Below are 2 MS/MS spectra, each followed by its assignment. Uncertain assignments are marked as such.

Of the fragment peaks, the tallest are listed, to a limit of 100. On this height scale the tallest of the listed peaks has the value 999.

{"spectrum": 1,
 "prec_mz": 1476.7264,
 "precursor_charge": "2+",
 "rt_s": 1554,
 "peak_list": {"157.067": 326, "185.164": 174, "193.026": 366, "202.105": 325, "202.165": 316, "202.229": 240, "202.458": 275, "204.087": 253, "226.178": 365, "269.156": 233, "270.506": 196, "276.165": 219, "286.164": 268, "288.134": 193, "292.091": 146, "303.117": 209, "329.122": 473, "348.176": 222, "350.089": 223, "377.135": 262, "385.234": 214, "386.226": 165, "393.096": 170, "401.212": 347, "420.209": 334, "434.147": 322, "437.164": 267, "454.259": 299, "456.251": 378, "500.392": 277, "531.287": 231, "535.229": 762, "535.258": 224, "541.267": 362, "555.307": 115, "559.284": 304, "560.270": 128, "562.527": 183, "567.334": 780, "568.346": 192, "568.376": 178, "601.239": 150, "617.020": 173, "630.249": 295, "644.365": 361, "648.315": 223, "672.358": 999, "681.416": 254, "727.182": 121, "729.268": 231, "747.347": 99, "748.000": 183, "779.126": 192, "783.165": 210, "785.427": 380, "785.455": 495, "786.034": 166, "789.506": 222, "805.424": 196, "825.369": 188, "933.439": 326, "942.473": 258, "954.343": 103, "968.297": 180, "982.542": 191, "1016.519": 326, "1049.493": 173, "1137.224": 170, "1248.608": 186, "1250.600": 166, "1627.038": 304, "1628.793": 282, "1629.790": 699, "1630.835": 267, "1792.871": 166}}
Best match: ATLVC[Propionamide]LINDFYPSPVTVDWVIDGSTR
Confidence: low
Explained peaks:
- 276.17: y2
- 286.16: b3
- 385.23: b4
- 420.21: y4
- 531.29: a5
- 535.26: y5
- 541.27: b5-H2O
- 559.28: b5
- 644.37: a6
- 648.32: y6
- 672.36: b6
- 785.46: b7
- 933.44: y8
- 1248.61: y11
- 1628.79: y15

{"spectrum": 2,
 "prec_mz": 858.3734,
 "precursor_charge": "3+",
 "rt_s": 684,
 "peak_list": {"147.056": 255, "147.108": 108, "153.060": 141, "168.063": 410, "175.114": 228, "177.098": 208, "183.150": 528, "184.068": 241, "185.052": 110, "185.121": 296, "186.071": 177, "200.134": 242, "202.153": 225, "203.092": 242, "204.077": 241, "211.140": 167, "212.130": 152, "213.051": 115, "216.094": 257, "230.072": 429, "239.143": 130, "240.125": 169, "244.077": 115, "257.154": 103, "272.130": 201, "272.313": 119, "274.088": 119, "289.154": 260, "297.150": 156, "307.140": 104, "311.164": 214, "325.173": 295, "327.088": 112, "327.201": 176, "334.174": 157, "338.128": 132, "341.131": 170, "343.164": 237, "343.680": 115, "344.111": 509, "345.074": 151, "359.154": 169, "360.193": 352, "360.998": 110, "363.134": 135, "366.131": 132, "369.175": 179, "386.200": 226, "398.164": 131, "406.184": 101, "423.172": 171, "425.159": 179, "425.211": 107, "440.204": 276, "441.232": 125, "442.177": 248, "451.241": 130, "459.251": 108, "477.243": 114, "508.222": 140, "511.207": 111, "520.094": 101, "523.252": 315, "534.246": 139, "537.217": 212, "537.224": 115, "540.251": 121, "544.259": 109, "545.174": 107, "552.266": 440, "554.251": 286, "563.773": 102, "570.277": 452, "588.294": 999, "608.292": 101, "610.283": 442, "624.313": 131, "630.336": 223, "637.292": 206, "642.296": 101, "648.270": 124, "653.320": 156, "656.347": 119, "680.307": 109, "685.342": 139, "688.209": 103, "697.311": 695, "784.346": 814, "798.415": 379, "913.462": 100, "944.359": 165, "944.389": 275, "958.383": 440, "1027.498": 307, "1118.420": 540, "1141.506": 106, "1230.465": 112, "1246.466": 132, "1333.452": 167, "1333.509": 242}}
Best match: KQETTPINDNVSQC[Carbamidomethyl]C[Propionamide]SSSYANR
Confidence: fairly high
Explained peaks:
- 175.11: y1
- 239.14: b2-H2O
- 240.13: b2-NH3
- 257.15: b2
- 272.13: y2-NH3
- 289.15: y2
- 334.17: b6-H2O++
- 338.13: int. SSY
- 343.16: y3-NH3
- 344.11: int. NDN
- 359.15: int. QET
- 360.19: y3
- 369.18: b3-NH3
- 386.20: b3
- 425.16: int. SSSY
- 440.20: int. PIND
- 523.25: y4
- 554.25: int. PINDN
- 570.28: b5-H2O
- 588.29: b5
- 610.28: y5
- 653.32: int. PINDNV
- 680.31: y6-NH3
- 685.34: b6
- 697.31: y6
- 784.35: y7
- 798.42: b7
- 958.38: y8
- 1027.50: b9
- 1118.42: y9
- 1141.51: b10
- 1246.47: y10
- 1333.51: y11

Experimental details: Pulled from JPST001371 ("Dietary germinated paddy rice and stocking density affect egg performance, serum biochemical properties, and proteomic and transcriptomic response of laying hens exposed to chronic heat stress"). Organism(s): Gallus gallus. Digested with trypsin.